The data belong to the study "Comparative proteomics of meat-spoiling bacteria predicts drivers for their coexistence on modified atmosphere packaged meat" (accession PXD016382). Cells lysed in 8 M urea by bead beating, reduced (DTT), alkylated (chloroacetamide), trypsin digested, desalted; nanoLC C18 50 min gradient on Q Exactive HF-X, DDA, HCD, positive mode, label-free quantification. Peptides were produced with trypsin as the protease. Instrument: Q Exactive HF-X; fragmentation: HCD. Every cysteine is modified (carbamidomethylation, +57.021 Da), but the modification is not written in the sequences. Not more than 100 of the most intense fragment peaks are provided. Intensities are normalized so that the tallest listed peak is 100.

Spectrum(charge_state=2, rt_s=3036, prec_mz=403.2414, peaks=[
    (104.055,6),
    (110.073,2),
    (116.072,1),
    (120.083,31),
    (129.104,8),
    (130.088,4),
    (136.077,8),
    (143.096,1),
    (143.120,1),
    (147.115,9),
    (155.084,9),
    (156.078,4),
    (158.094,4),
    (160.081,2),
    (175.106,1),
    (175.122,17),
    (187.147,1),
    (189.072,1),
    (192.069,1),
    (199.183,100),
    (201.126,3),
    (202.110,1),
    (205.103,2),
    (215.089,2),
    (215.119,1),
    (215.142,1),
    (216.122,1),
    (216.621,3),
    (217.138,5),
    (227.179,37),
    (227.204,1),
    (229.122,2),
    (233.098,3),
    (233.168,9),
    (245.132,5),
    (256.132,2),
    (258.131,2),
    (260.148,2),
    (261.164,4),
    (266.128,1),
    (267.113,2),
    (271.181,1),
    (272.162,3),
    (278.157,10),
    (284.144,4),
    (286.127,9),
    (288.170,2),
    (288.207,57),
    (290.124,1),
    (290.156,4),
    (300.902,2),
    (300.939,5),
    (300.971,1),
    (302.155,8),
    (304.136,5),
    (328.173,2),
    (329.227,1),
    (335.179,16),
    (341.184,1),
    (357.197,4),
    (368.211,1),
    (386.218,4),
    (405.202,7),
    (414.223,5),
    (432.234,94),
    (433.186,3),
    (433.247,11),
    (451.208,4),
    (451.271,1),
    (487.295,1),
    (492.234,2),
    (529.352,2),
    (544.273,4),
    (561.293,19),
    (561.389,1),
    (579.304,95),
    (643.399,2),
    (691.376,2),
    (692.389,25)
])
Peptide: LLFPGMK (firm, 99%)
Precursor error: +14.2 ppm; Matched intensity: 69%; Backbone bonds with an ion: 6 of 6; Residues the ladder does not order: none
Annotated peaks: [(147.115, "y1"), (278.157, "y2"), (335.179, "y3"), (432.234, "y4"), (216.621, "y4++"), (579.304, "y5"), (290.156, "y5++"), (692.389, "y6"), (227.179, "b2"), (129.104, "y1-H2O"), (130.088, "y1-NH3"), (260.148, "y2-H2O"), (414.223, "y4-H2O"), (199.183, "a2"), (155.084, "internal PG"), (189.072, "internal GM"), (217.138, "internal FP-CO"), (233.168, "internal LF-CO"), (245.132, "internal FP"), (261.164, "internal LF"), (286.127, "internal PGM"), (302.155, "internal FPG"), (104.055, "imm M"), (120.083, "imm F")]